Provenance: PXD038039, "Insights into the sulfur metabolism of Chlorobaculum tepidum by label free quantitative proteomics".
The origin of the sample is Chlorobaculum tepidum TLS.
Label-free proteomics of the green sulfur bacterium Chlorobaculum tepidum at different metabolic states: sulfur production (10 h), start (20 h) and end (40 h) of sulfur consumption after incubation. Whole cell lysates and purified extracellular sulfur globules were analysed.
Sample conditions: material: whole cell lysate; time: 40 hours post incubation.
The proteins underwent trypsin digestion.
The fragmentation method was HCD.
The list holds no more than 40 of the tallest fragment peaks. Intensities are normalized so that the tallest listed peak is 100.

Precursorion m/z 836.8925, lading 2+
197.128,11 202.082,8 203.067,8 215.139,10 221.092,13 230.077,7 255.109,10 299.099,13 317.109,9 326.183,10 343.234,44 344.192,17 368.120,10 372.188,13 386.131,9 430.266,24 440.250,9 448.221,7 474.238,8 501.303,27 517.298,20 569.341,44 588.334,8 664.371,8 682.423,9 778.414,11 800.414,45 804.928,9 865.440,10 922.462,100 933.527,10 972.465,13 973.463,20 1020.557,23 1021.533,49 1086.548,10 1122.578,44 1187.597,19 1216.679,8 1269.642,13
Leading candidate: SDGGSFTVGSNFSSPVK
Assignment confidence: 0.99
Mods: none
Calculated mass: 1671.7740 Da
Precursor mass error: -2.1 ppm
Matched intensity: 53%
Protein: Calcineurin-like phosphoesterase domain-containing protein (CT0725, Q8KEG4)
Species: Chlorobaculum tepidum
Precursor neutral mass: 1671.770 Da
Ions assigned:
197.128	int. PV
202.082	int. SN
203.067	b2
230.077	int. DGG
299.099	b4-H2O
317.109	b4
343.234	y3
386.131	b5-H2O
430.266	y4
517.298	y5
664.371	y6
778.414	y7
865.440	y8
922.462	y9
1021.533	y10
1122.578	y11
1269.642	y12
Likely co-fragmented peptide: AGSGVLTLGDPDSPGVTK, charge 2, m/z 835.93; its peaks: b5 372.188, y5 501.303, y6 588.334, y8 800.414, y10 972.465